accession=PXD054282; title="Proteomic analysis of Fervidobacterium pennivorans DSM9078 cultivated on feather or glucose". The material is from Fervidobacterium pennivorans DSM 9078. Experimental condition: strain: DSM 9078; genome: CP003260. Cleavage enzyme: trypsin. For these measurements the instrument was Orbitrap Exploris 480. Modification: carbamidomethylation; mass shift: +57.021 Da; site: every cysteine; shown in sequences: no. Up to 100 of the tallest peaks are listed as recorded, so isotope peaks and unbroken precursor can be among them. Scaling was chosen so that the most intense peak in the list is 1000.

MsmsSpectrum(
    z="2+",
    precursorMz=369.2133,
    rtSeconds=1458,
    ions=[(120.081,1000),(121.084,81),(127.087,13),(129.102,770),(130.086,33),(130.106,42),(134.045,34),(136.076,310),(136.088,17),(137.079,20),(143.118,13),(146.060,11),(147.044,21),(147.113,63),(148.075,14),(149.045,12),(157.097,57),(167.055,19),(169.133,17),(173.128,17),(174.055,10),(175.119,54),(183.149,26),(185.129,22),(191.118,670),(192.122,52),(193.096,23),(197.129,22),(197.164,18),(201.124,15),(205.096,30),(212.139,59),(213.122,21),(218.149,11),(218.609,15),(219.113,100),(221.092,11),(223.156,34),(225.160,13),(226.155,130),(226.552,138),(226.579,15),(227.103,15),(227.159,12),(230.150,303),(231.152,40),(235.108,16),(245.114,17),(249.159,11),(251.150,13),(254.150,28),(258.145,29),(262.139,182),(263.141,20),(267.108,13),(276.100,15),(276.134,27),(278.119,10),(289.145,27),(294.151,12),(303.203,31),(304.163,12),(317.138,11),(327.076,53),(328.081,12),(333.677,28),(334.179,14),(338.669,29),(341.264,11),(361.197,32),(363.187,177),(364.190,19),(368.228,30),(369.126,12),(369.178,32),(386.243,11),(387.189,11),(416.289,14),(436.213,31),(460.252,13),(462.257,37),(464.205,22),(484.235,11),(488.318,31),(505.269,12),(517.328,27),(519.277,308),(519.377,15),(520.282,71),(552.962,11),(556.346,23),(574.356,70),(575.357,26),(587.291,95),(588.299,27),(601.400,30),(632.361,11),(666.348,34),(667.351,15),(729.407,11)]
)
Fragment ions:
y1 +K: 147.113
y3 +GV: 303.203
y4 +I: 416.289
y6 +GT: 574.356
b2 +YG: 221.092
y1-H2O: 129.102
y1-NH3: 130.086
y6-H2O: 556.346
a2: 193.096
imm Y: 136.076
y1-H2O isotope: 130.106
imm Y isotope: 137.079
y6 isotope: 575.357
Top candidate: YGTIGVK (highly likely, 90%)
Molecular formula: C34H56N8O10
Calculated mass: 736.4119 Da
Error: +0.1 ppm
Intensity explained: 23%
From protein: Small ribosomal subunit protein uS3 (rpsC, H9UD91)
Protein's organism: Fervidobacterium pennivorans